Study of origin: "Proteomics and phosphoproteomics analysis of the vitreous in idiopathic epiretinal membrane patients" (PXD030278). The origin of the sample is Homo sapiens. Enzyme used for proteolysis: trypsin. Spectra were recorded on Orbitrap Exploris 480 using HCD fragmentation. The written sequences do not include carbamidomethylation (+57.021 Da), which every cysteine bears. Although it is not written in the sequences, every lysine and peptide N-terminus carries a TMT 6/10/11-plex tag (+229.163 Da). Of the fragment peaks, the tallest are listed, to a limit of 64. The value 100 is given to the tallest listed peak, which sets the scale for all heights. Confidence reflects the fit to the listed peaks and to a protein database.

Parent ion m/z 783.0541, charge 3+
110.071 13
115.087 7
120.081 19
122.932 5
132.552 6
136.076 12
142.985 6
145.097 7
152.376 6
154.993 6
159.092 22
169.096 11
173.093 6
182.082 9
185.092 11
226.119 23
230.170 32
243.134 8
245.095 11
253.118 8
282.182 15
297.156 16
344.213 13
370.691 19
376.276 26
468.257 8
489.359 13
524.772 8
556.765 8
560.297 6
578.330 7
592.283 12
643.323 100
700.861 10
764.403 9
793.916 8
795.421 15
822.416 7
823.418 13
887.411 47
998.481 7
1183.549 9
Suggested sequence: NPSDPM[Oxidation]PQAPALWIETTAY
Reliability: good
Also possible: NPSDP[Oxidation]MPQAPALWIETTAY (speculative)
Modifications: oxidation on M6; Theoretical neutral mass: 2346.1405 Da; Error: -0.0 ppm; Explained intensity: 51%; Bonds covered: 6 of 18; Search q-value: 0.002; Neutral mass: 2346.140 Da; Specificity: one end was not made by the enzyme; Residues the ladder does not order: P2-D4, P5-M6, P7-A9, P10-T17
Identified fragments (best match):
110.071 13 ?
115.087 7 ?
120.081 19 ?
122.932 5 ?
132.552 6 ?
136.076 12 imm Y
142.985 6 ?
145.097 7 ?
152.376 6 ?
154.993 6 ?
159.092 22 imm W
169.096 11 ?
173.093 6 ?
182.082 9 y(1)
185.092 11 ?
226.119 23 ?
230.170 32 tag ion
243.134 8 ?
245.095 11 ?
253.118 8 y(2)
282.182 15 int PAL
297.156 16 int PQA
344.213 13 b(1)
370.691 19 ?
376.276 26 ?
468.257 8 int PALW
489.359 13 ?
524.772 8 ?
556.765 8 ?
560.297 6 ?
578.330 7 int PQAPAL
592.283 12 ?
643.323 100 b(4)
700.861 10 ?
764.403 9 ?
793.916 8 ?
795.421 15 ?
822.416 7 ?
823.418 13 b(6)-CH4SO
887.411 47 b(6)
998.481 7 ?
1183.549 9 b(9)